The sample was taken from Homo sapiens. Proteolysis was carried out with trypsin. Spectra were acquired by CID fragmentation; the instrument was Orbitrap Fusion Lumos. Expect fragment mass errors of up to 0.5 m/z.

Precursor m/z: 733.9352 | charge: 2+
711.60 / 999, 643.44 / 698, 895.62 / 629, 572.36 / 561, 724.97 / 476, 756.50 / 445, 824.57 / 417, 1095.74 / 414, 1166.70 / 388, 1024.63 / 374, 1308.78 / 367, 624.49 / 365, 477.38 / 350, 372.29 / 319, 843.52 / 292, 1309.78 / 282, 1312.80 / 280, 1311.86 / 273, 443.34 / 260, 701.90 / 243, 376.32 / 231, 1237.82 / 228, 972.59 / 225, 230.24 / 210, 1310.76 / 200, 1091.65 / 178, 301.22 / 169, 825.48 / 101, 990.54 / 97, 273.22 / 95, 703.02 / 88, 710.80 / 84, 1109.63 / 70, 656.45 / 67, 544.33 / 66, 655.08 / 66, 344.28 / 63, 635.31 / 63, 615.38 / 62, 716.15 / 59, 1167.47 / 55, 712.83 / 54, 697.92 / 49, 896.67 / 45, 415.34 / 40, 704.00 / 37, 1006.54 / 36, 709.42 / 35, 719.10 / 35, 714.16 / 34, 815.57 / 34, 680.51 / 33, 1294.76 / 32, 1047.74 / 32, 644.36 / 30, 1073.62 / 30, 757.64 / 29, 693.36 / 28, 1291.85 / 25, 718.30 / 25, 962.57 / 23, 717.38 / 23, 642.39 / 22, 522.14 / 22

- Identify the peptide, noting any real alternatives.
  (+229.16)-AAAEALSFTK(+229.16) (prob. 99%)

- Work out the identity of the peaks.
  376.32: y1; 477.38: y2; 624.49: y3; 711.60: y4; 824.57: y5; 895.62: y6; 1024.63: y7; 1095.74: y8; 1166.70: y9; 301.22: b1; 372.29: b2; 443.34: b3; 572.36: b4; 643.44: b5; 756.50: b6; 843.52: b7; 990.54: b8; 1091.65: b9; 1006.54: y7-H2O; 972.59: b8-H2O; 1073.62: b9-H2O; 273.22: a1; 344.28: a2; 415.34: a3; 544.33: a4; 615.38: a5; 815.57: a7; 962.57: a8; 724.97: precursor-H2O^2+; 644.36: b5 13C; 757.64: b6 13C; 896.67: y6 13C

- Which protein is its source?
  ATPase family AAA domain-containing protein 5 (ATAD5, Q96QE3), residues 1710 to 1719.

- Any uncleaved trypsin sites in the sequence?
  Zero.

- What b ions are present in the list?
  b1, b2, b3, b4, b5, b6, b7, b8 and b9.

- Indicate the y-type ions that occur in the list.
  y1, y2, y3, y4, y5, y6, y7, y8 and y9.